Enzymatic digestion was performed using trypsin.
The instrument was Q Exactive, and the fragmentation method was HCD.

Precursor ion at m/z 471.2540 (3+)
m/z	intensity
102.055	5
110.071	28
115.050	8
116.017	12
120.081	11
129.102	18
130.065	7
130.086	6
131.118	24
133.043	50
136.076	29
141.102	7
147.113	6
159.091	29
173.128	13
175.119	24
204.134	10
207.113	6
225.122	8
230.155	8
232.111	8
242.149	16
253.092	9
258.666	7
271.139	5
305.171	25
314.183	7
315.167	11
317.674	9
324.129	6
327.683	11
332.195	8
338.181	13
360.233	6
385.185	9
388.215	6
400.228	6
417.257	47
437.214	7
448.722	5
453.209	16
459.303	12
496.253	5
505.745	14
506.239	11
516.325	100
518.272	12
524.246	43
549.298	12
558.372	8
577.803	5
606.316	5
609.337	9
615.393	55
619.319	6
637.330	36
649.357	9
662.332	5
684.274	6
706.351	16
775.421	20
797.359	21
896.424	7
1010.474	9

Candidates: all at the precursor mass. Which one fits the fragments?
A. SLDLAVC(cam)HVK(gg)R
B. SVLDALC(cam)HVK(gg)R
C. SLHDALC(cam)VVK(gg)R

C, i.e. SLHDALC(cam)VVK(gg)R. Count of matched b and y ions: 8 for A, 7 for B and 16 for C.

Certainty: 99%
Annotated peaks: 110.071 -> immonium H | 133.043 -> immonium C(cam) | 173.128 -> a(2) | 175.119 -> y(1) | 253.092 -> int(HD) | 258.666 -> y(3)++ | 324.129 -> int(HDA) | 338.181 -> b(3) | 388.215 -> y(5)++ | 400.228 -> y(2)-NH3 | 417.257 -> y(2) | 437.214 -> int(LHDA) | 448.722 -> b(8)++ | 453.209 -> b(4) | 496.253 -> a(5) | 506.239 -> b(5)-H2O | 516.325 -> y(3) | 524.246 -> b(5) | 606.316 -> y(9)++ | 609.337 -> a(6) | 615.393 -> y(4) | 619.319 -> b(10)++ | 637.330 -> b(6) | 775.421 -> y(5) | 797.359 -> b(7) | 896.424 -> b(8)